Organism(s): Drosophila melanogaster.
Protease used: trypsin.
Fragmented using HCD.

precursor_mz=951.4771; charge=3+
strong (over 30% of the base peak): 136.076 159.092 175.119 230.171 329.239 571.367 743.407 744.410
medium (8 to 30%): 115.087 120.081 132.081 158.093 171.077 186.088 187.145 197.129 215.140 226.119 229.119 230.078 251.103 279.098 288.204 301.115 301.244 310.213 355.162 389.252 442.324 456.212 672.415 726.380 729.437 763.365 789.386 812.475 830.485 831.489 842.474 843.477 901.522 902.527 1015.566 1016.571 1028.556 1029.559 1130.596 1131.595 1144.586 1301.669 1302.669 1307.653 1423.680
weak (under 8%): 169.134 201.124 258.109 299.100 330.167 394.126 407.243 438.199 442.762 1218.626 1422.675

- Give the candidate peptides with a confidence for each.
  (tmt)-VIETGTANDSTIDYDWVPQETLR (prob. 99%)

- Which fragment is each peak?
  imm(Y) 136.076 | y1-NH3 158.093 | imm(W) 159.092 | int(VP-CO) 169.134 | y1 175.119 | int(AN) 186.088 | int(TI-CO) 187.145 | int(VP) 197.129 | int(ID-CO) 201.124 | int(TI) 215.140 | int(PQ) 226.119 | int(ID) 229.119 | int(ND) 230.078 | tag ion 230.171 | int(DY-CO) 251.103 | int(QE) 258.109 | int(DY) 279.098 | y2 288.204 | int(AND) 301.115 | a1 301.244 | b1 329.239 | int(TID) 330.167 | int(PQE) 355.162 | y3 389.252 | int(DYD) 394.126 | b2 442.324 | int(PQET) 456.212 | b3 571.367 | b4 672.415 | y6-NH3 726.380 | b5 729.437 | y6 743.407 | b6-H2O 812.475 | b6 830.485 | b6 13C 831.489 | y7 842.474 | y7 13C 843.477 | b7 901.522 | b8 1015.566 | b8 13C 1016.571 | y8 1028.556 | b9 1130.596 | b9 13C 1131.595

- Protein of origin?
  Translocon-associated protein subunit alpha (l(1)G0320, Q9W335), residues 236 to 258.

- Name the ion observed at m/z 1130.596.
  m/z 1130.596, ion b9, the first 9 residues (VIETGTAND), charge 1+.

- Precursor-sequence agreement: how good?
  Referenced to the computed m/z of 951.4766, the error is +0.6 ppm.